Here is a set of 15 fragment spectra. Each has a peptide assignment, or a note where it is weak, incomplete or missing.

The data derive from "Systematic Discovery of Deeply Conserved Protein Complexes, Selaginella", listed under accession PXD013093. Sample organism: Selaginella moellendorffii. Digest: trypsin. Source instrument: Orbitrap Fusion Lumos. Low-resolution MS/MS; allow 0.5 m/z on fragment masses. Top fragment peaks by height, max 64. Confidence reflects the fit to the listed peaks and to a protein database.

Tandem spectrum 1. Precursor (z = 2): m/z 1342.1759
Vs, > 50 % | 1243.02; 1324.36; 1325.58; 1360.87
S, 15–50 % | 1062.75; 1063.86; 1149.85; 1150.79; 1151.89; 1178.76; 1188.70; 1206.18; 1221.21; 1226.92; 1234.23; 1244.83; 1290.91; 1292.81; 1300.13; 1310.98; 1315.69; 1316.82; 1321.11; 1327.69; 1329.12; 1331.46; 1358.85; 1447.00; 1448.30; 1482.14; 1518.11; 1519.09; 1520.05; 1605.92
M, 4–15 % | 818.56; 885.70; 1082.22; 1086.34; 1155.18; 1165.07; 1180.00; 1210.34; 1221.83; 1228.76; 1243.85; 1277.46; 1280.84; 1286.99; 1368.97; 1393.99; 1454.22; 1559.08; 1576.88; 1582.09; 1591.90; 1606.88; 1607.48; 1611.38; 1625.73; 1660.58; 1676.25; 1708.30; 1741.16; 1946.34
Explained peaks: none made
Ranked matches: no peptide assigned

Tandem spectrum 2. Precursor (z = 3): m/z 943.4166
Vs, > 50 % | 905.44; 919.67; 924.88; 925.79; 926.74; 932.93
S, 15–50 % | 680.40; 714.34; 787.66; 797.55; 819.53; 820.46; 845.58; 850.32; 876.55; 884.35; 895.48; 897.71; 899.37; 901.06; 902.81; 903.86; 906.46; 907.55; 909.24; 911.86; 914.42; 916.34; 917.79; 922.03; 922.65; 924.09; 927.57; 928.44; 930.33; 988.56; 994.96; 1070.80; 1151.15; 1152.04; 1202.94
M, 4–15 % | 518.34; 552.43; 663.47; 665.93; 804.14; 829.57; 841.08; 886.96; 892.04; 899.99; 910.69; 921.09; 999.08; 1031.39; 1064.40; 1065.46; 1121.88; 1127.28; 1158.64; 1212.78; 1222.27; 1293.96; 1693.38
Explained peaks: none made
Ranked matches: unidentified

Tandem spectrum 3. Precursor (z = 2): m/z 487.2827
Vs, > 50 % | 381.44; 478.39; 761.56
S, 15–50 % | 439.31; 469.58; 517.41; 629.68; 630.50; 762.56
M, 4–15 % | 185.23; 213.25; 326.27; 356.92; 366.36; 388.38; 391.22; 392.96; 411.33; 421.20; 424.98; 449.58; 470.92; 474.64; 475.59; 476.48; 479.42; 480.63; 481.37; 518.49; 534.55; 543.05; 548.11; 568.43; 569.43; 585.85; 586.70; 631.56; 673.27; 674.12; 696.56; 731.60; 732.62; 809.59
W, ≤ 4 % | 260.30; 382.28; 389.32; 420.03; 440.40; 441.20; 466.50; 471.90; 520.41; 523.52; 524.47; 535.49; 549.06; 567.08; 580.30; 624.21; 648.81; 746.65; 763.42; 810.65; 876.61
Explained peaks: y(2) at 260.30, y(3) at 388.38, y(4) at 517.41, y(6) at 731.60, y(6)^2 at 366.36, b(3)-H2O at 326.27, b(4)-H2O at 439.31, b(5)-H2O at 568.43, b(6)-H2O at 696.56, b(7)-H2O at 809.59, precursor-H2O^2 at 478.39, y(3) M+1 at 389.32, b(4)-H2O M+1 at 440.40, y(4) M+1 at 518.49, b(5)-H2O M+1 at 569.43, y(6) M+1 at 732.62
Ranked matches:
  ELTLEQLK, 85%

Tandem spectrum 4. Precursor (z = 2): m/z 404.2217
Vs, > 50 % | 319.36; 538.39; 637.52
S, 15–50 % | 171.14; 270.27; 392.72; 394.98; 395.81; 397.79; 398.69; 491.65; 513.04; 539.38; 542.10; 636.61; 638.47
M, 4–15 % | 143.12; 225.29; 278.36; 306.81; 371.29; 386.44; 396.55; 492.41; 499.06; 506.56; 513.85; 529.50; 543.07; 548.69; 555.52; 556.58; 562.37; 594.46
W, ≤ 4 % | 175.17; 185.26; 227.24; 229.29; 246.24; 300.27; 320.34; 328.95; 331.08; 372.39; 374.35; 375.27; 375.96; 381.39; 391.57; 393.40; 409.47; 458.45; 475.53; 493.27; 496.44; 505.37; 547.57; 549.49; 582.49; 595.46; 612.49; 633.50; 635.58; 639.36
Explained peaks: y(1) at 175.17, y(2) at 246.24, y(4) at 538.39, y(5) at 637.52, y(5)^2 at 319.36, b(2) at 171.14, b(3) at 270.27, b(5) at 562.37, b(6) at 633.50, b(4)-H2O at 381.39, a(2) at 143.12, y(4) M+1 at 539.38, y(5) M+1 at 638.47
Ranked matches:
  GIVEYAR, 85%

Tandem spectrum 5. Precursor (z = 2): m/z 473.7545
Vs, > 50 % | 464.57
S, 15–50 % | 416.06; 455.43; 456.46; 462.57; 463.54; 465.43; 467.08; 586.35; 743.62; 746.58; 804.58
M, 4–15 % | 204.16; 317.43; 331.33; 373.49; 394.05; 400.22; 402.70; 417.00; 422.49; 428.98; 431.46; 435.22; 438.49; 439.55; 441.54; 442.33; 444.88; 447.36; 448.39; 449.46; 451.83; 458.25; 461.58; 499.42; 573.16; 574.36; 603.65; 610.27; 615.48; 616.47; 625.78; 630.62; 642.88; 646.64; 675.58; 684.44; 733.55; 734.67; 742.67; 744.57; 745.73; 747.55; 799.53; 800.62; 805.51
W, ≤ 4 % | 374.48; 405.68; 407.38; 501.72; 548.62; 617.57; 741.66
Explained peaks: y(2) at 204.16, y(3) at 317.43, y(4) at 448.39, y(6) at 675.58, y(7) at 804.58, b(4) at 400.22, b(5) at 499.42, b(7) at 743.62, precursor-H2O^2 at 464.57, b(7) M+1 at 744.57, y(7) M+1 at 805.51
Ranked matches:
  AAEQVMLGK, 90%

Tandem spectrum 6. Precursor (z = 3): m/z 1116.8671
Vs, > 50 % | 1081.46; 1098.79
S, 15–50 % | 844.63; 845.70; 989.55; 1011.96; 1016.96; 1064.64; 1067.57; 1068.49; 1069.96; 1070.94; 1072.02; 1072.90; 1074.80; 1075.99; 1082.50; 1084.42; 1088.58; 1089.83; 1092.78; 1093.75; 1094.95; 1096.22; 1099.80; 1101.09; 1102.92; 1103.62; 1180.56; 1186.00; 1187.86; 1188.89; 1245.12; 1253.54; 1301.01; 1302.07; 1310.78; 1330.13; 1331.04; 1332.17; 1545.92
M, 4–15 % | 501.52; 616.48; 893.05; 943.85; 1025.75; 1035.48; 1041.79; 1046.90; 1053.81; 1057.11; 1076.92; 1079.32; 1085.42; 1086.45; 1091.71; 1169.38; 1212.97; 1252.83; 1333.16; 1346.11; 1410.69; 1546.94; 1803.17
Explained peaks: none made
Ranked matches: no reliable match

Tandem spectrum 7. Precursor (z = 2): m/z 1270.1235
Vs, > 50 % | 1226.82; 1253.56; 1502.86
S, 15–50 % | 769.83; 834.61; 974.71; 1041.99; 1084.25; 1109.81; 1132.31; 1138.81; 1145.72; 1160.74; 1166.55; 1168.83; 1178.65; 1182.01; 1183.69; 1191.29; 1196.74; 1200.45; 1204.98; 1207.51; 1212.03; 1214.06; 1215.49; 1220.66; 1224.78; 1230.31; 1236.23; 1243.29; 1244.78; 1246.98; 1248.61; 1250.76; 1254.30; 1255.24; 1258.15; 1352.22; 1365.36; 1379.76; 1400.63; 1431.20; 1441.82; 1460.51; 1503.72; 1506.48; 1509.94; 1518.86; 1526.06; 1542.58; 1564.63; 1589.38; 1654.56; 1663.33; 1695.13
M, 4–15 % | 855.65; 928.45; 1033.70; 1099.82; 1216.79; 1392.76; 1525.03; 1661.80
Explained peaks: none made
Ranked matches: unknown

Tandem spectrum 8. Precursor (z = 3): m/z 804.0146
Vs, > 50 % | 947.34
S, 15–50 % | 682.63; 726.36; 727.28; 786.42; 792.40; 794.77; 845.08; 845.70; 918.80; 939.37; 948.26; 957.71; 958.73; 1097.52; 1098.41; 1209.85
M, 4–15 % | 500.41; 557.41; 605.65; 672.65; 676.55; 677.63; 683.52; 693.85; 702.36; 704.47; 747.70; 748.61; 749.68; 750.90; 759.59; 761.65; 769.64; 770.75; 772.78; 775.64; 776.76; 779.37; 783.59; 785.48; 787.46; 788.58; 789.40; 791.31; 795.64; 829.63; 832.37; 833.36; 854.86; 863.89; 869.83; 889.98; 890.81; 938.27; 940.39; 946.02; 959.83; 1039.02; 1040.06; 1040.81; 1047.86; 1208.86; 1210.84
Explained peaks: y(11)^2 at 677.63, y(12)^2 at 750.90, y(13)^2 at 794.77, y(14)^2 at 845.08, y(15)^2 at 918.80, y(16)^2 at 947.34, y(17)^2 at 1040.06, y(18)^2 at 1097.52, y(17)^3 or b(12)-H2O^2 at 693.85
Ranked matches:
  ESDWGFTSFM[Oxidation]SLHELYDSSR, 90%

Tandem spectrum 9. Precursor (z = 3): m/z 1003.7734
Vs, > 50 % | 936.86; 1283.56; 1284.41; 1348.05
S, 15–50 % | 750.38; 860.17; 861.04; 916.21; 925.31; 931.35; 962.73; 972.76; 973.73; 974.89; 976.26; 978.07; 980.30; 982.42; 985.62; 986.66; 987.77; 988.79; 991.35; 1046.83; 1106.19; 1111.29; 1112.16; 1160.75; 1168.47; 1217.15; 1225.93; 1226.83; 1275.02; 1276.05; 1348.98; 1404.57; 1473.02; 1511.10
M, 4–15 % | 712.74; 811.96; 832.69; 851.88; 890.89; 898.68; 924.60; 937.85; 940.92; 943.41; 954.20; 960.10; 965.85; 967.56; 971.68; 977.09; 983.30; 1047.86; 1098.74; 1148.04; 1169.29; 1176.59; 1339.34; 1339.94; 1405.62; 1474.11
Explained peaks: none made
Ranked matches: no peptide assigned

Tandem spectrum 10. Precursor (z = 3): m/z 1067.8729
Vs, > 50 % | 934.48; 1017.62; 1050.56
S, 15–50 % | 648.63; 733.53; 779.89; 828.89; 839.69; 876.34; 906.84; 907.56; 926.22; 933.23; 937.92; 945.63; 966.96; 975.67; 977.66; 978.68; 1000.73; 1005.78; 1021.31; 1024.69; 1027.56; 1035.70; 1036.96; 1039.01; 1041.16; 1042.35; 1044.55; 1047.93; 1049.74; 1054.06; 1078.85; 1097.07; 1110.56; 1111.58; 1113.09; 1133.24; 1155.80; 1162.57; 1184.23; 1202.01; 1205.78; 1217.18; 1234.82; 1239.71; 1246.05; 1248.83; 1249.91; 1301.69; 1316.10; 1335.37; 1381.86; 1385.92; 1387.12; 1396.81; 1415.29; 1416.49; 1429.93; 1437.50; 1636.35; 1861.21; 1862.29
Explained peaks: y(6) at 648.63, y(8) at 876.34, y(9) at 977.66, y(10) at 1078.85, b(12) at 1248.83, b(15)^2 at 839.69, b(20)^2 at 1113.09, b(24)^2 at 1335.37, b(25)^2 at 1385.92, b(12) M+1 at 1249.91
Ranked matches:
  LTGSTLYQTALVDQWIDFATTEVDTSLGR, 60%

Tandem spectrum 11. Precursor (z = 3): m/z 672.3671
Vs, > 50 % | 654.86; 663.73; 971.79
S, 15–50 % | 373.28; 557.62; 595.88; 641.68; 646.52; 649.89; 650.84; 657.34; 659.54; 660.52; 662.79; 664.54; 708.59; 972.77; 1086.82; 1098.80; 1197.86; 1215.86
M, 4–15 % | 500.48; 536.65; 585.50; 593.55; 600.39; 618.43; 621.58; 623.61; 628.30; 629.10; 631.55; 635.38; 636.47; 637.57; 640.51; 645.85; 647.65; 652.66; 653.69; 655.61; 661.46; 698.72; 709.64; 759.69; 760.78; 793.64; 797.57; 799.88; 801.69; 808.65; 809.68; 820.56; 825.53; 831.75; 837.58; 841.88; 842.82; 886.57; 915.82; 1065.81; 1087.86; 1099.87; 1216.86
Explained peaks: none made
Ranked matches: unknown

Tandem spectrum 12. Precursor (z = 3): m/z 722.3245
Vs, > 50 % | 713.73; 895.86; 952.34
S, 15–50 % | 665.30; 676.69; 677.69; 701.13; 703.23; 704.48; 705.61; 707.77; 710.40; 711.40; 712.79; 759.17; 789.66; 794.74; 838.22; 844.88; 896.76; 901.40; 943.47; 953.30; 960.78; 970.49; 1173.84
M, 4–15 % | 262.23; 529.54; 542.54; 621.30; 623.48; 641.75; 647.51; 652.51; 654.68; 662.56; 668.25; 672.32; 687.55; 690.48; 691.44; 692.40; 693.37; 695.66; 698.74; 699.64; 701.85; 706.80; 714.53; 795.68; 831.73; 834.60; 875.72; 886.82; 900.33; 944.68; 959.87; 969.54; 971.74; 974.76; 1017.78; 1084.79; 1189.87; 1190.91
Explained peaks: none made
Ranked matches: unassigned

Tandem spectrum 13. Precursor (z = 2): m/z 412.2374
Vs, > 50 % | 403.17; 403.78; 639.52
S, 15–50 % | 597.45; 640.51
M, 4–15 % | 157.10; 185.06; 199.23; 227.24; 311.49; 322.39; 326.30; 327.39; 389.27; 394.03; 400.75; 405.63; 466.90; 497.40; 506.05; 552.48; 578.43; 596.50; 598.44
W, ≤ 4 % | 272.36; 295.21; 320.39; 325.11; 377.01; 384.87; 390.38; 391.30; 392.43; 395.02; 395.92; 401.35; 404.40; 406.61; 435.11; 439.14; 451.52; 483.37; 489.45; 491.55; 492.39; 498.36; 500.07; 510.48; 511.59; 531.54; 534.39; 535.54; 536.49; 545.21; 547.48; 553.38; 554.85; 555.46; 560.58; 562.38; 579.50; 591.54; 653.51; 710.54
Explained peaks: y(3) at 389.27, y(4) at 552.48, y(5) at 639.52, b(2) at 185.06, b(3) at 272.36, precursor-H2O^2 at 403.17, y(4) M+1 at 553.38, y(5) M+1 at 640.51
Ranked matches:
  ALSYTIR, 40%

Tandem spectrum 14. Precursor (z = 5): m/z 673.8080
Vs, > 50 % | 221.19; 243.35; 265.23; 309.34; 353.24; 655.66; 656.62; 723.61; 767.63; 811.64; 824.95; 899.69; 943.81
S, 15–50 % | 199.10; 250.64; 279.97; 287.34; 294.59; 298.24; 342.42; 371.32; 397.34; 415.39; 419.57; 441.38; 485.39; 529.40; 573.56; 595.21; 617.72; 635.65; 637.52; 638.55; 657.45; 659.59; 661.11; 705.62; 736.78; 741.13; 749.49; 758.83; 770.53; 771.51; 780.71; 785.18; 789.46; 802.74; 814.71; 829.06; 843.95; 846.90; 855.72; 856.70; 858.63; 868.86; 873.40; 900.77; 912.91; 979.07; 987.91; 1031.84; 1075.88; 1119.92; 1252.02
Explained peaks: none made
Ranked matches: unknown

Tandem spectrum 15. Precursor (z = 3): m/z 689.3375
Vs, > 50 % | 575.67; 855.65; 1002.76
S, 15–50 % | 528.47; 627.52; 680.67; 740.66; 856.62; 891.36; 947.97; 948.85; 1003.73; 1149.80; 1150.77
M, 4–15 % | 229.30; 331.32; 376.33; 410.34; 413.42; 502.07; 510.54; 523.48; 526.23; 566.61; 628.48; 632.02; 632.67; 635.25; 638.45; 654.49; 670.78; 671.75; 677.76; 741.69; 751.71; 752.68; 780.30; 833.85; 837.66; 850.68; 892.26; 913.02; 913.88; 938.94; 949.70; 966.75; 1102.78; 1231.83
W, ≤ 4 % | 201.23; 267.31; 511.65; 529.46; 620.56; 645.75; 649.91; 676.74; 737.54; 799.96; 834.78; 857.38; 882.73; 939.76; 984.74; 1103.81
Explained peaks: none made
Ranked matches: no peptide assigned